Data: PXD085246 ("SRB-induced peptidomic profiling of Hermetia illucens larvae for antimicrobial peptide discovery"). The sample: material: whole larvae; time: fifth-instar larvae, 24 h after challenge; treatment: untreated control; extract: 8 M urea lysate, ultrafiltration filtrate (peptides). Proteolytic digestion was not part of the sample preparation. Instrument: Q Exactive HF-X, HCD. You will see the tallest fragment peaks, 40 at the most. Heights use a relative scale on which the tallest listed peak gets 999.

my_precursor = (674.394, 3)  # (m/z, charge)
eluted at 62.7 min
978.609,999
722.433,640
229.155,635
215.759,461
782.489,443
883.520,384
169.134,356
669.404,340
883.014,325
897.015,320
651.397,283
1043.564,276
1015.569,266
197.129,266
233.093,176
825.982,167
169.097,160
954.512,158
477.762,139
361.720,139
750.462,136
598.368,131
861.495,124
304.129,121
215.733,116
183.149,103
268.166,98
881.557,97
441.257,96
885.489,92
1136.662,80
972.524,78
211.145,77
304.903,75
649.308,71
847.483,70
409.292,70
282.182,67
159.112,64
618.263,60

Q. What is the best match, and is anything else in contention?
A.
* AARAAPLAYSAPVLAARAAPL (prob. 99%)

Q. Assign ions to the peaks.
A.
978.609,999 [y10]
722.433,640 [b8]
229.155,635 [y2]
215.759,461 [unknown]
782.489,443 [y8]
883.520,384 [unknown]
169.134,356 [internal PV-CO]
669.404,340 [y7]
883.014,325 [unknown]
897.015,320 [b19++]
651.397,283 [b7]
1043.564,276 [b11]
1015.569,266 [a11]
197.129,266 [internal PV]
233.093,176 [unknown]
825.982,167 [b17++]
169.097,160 [internal AP]
954.512,158 [b10-H2O]
477.762,139 [b10-H2O++]
361.720,139 [b8++]
750.462,136 [unknown]
598.368,131 [y6]
861.495,124 [b18++]
304.129,121 [unknown]
215.733,116 [unknown]
183.149,103 [unknown]
268.166,98 [internal APV]
881.557,97 [y9]
441.257,96 [b5]
885.489,92 [b9]
1136.662,80 [unknown]
972.524,78 [b10]
211.145,77 [y2-H2O]
304.903,75 [unknown]
649.308,71 [unknown]
847.483,70 [unknown]
409.292,70 [unknown]
282.182,67 [y3-H2O]
159.112,64 [unknown]
618.263,60 [unknown]

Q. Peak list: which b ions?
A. b5, b7, b8, b9, b10, b11, b17, b18 and b19.

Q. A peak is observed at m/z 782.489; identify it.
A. For m/z 782.489, the assignment is y8: the last 8 residues (LAARAAPL), charge 1+.

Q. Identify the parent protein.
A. Larval cuticle protein A2B (HERILL_LOCUS6310, A0A7R8YT67), residues 56 to 76.